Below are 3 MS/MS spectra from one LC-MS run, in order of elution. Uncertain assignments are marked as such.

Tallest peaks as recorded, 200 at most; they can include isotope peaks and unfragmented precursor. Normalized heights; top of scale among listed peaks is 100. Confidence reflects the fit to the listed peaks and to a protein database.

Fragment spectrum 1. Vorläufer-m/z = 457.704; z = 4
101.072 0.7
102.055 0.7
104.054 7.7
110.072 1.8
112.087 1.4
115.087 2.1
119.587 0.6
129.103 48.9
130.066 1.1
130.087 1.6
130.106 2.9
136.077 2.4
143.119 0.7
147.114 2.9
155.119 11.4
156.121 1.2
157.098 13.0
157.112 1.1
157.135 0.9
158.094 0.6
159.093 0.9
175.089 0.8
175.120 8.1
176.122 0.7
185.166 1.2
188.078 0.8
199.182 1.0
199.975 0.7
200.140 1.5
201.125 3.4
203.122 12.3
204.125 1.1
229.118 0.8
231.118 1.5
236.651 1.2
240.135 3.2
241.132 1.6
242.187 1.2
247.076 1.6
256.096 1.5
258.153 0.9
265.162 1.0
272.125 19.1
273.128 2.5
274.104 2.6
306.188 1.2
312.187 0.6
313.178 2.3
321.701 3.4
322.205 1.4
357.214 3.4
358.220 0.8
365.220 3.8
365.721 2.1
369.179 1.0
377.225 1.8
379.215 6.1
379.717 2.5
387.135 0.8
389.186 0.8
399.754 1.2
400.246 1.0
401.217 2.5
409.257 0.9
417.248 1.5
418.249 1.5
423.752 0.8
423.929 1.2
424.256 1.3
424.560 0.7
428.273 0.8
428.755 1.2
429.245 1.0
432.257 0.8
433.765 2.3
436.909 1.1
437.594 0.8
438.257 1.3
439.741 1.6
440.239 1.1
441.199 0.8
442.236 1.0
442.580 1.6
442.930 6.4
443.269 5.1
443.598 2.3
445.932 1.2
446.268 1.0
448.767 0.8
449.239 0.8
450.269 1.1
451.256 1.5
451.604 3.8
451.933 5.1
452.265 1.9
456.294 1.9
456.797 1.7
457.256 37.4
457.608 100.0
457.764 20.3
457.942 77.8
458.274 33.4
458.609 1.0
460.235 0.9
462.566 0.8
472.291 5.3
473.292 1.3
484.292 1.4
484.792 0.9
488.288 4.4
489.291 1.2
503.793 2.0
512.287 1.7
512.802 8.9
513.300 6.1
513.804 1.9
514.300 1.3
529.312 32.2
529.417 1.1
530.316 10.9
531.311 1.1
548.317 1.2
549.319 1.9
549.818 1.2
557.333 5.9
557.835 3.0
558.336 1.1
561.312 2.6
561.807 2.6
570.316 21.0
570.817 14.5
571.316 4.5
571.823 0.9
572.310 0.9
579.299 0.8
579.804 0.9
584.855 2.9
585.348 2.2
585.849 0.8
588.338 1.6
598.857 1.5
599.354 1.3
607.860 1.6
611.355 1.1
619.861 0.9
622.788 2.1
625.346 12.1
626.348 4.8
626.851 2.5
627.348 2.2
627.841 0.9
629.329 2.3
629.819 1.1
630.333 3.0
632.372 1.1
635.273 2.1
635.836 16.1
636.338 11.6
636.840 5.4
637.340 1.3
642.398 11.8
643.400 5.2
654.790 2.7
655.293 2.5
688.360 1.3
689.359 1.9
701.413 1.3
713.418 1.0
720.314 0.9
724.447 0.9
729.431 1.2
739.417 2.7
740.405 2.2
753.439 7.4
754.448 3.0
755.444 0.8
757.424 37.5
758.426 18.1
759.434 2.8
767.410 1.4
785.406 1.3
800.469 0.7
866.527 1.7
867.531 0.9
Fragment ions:
  102.055 immonium E
  104.054 immonium M
  129.103 y1-H2O
  130.066 y2-NH3++
  130.087 y1-NH3
  130.106 y1-H2O isotope
  147.114 y1
  389.186 b3
  622.788 y11-CH4SO++
  635.273 y5
  654.790 y11++
  655.293 y11++ isotope
  720.314 y12++
What it could be:
  MEKMPGMEKMPDM(ox)EK (0.55)
  anything else (0.45)
Another precursor seems to contribute: VMDGTIKHALER (3+), giving y1 175.120, b2 231.118, y3 417.248, y5 625.346, y6 753.439, y7 866.527

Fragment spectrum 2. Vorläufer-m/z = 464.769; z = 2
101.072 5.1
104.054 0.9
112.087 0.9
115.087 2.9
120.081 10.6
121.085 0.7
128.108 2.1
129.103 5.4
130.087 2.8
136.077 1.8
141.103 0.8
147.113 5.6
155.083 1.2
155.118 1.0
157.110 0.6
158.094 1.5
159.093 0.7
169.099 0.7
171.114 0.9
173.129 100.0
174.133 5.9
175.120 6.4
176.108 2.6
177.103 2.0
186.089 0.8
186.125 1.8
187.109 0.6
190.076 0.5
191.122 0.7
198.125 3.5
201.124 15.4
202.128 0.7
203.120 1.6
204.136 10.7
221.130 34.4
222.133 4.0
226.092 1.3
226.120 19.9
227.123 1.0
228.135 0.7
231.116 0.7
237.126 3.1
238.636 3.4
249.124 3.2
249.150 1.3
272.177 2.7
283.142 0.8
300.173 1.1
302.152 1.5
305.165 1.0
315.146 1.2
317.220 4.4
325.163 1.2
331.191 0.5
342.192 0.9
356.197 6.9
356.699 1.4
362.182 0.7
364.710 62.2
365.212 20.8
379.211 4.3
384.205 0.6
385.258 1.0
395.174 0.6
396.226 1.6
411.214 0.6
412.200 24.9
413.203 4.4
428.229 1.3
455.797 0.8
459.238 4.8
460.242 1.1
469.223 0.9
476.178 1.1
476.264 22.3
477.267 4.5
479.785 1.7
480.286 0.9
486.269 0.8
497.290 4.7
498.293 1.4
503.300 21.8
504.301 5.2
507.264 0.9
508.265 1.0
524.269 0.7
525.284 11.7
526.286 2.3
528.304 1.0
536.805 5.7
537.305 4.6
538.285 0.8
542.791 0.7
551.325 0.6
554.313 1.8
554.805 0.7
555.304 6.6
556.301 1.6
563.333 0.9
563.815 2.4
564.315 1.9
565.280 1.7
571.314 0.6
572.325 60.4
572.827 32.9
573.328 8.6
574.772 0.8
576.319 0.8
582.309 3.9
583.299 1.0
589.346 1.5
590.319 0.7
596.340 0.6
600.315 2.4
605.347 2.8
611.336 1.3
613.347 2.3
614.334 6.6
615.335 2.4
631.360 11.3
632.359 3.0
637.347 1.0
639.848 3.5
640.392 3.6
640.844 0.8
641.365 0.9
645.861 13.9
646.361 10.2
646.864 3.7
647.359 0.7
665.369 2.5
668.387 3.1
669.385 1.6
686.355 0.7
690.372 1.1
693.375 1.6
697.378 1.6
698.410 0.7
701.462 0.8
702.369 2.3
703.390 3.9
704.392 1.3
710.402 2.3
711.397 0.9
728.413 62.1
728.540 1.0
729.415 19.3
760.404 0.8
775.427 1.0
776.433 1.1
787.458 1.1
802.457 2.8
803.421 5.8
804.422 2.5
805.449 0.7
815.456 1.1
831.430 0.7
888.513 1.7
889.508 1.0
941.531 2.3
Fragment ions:
  101.072 immonium Q
  129.103 y1-H2O
  130.087 y1-NH3
  147.113 y1
  159.093 immonium W
  171.114 int(IG)
  173.129 a2
  174.133 a2 isotope
  186.125 y2-H2O
  187.109 y2-NH3
  198.125 int(PQ-CO)
  201.124 b2
  202.128 b2 isotope
  204.136 y2
  226.120 int(PQ)
  227.123 int(PQ) isotope
  272.177 int(WI-CO)
  300.173 int(WI)
  315.146 int(QW)
  317.220 y3
  356.197 y6-NH3++
  356.699 y6-NH3++ isotope
  364.710 y6++
  365.212 y6++ isotope
  412.200 int(PQW)
  413.203 int(PQW) isotope
  428.229 int(QWI)
  486.269 y4-NH3
  503.300 y4
  504.301 y4 isotope
  525.284 int(LPQW)
  526.286 int(LPQW) isotope
  582.309 int(PQWIG)
  614.334 y5-NH3
  615.335 y5-NH3 isotope
  631.360 y5
  632.359 y5 isotope
  728.413 y6
  729.415 y6 isotope
What it could be:
  SLPQWIGK (0.99)
Molecular formula: C44H69N11O11
Protein match: 4Fe-4S ferredoxin-type, iron-sulphur binding domain protein (DEACI_4125, A0A8S0WIF5)
Stretches of unproven order: S1-L2
Another precursor seems to contribute: TFANRVNIPGFR (3+), giving y1 175.120, b2 249.124, y3 379.211, y4 476.264, y5 589.346, y6 703.390, y7 802.457, b7 803.421

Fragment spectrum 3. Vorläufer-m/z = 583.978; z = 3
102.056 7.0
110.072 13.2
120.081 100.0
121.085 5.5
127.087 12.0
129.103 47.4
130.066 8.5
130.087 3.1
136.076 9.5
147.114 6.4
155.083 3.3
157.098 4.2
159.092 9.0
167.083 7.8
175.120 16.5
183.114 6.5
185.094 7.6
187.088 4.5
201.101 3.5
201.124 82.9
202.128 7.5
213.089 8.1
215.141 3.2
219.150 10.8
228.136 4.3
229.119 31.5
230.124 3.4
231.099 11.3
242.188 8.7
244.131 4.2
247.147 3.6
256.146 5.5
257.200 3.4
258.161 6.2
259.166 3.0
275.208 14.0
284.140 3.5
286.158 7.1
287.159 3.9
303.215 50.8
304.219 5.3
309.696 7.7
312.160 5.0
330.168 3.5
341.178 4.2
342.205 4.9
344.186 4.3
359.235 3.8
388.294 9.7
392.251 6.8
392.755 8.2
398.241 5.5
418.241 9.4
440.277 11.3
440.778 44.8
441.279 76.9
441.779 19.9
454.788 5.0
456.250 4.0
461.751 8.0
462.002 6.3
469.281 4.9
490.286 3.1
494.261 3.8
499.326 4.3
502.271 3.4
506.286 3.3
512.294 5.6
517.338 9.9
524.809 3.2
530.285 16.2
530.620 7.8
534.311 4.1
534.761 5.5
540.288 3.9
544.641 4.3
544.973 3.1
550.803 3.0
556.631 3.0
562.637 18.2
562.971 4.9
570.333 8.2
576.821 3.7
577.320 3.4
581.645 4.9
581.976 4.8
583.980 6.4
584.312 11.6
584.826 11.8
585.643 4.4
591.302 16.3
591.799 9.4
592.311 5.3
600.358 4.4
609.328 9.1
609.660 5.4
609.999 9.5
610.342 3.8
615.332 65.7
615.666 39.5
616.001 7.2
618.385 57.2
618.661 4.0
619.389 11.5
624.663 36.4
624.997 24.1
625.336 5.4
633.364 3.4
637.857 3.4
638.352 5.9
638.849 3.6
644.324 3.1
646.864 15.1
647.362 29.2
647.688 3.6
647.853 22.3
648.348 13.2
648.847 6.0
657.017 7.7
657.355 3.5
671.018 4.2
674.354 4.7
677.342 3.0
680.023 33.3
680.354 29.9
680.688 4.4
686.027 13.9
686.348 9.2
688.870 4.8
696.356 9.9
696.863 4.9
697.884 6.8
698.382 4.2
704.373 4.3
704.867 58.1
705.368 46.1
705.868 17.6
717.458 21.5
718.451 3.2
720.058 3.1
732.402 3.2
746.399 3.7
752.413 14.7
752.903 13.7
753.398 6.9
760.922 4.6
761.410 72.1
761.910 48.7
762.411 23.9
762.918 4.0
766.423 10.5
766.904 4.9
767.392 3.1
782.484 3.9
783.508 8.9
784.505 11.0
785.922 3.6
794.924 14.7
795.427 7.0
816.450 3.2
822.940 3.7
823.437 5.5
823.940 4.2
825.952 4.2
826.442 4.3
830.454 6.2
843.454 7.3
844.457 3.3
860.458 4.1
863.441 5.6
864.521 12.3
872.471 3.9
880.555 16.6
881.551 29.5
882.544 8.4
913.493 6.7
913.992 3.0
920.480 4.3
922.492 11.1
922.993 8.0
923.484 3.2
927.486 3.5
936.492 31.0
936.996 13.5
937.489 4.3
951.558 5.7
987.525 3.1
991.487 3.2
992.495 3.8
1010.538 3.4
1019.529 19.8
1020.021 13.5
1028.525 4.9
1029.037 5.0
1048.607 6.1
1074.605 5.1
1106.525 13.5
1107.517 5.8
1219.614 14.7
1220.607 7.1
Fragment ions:
  102.056 immonium E
  136.076 immonium Y
  175.120 y1
  201.124 a2
  202.128 a2 isotope
  229.119 b2
  230.124 b2 isotope
  303.215 y2
  304.219 y2 isotope
  342.205 b3
  418.241 y3
  456.250 b4
  534.761 y8++
  583.980 prec+++
  584.312 prec+++ isotope
  591.302 y9++
  591.799 y9++ isotope
  609.328 b10++
  696.356 y11-NH3++
  696.863 y11-NH3++ isotope
  704.867 y11++
  705.368 y11++ isotope
  705.868 y11++ 2nd isotope
  752.903 y12-NH3++
  753.398 y12-NH3++ isotope
  761.410 y12++
  761.910 y12++ isotope
  762.411 y12++ 2nd isotope
  762.918 y12++ 3rd isotope
What it could be:
  DLLNLLERSYDDKR (0.99)
Molecular formula: C75H124N22O26
Protein match: Sulfite reductase (NADPH) (DEACI_0668, A0A8S0W6P1)
Stretches of unproven order: D1-L2, E7-Y10

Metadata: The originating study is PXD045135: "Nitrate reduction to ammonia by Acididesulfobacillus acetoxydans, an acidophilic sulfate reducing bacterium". Sample: Acididesulfobacillus acetoxydans. Conditions of this sample: strain: DSM 29876; material: cells; medium: anoxic basal medium with glycerol and yeast extract; time: mid-exponential phase; treatment: sulfate as electron acceptor (20 mM sulfate). Digestion of the proteins employed trypsin. Acquisition: HCD on Orbitrap Exploris 480.